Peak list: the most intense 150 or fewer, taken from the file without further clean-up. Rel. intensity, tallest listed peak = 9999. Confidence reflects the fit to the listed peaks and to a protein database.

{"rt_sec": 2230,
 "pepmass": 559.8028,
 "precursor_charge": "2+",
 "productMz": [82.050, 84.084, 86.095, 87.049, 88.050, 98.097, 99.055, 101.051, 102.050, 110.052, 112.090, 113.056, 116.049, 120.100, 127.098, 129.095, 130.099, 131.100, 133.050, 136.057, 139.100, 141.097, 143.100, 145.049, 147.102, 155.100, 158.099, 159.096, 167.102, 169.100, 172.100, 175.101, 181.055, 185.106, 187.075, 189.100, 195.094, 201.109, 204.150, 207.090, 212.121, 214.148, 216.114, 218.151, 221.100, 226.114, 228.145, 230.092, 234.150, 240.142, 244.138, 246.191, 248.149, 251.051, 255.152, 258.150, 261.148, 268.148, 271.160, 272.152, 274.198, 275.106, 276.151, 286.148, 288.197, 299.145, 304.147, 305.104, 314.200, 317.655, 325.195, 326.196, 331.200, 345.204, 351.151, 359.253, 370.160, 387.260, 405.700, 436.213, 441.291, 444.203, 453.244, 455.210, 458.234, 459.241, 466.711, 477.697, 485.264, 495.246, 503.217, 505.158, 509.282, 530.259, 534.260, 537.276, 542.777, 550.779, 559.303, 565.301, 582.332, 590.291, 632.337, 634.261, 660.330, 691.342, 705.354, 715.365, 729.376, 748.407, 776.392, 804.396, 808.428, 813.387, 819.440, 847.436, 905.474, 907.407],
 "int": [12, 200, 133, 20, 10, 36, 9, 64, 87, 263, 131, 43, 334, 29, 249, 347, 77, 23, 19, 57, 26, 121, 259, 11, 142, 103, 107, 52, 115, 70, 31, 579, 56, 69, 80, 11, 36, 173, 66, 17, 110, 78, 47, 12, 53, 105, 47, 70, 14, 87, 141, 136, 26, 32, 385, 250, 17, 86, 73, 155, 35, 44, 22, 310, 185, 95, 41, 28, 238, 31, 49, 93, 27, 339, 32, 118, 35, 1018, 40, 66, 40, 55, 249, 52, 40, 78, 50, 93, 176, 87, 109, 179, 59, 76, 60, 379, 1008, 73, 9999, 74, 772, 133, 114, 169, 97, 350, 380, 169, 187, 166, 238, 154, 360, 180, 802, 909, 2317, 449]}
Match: (+57.02)-RPPEPAAAPR (prob. 80%)
Observed mass: 1117.591 Da
Matched peaks:
- 582.332: y6
- 808.428: y8
- 905.474: y9
- 453.244: y9++
- 537.276: b4
- 705.354: b6
- 776.392: b7
- 847.436: b8
- 325.195: y3-H2O
- 565.301: y6-NH3
- 509.282: a4
- 748.407: a7
- 819.440: a8

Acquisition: Species: Homo sapiens. Conditions of this sample: material: skin tissue, formalin-fixed paraffin-embedded, laser-capture microdissected; clinical group: cutaneous squamous cell carcinoma tumor. Digestion enzyme: trypsin. Measured on LTQ Orbitrap.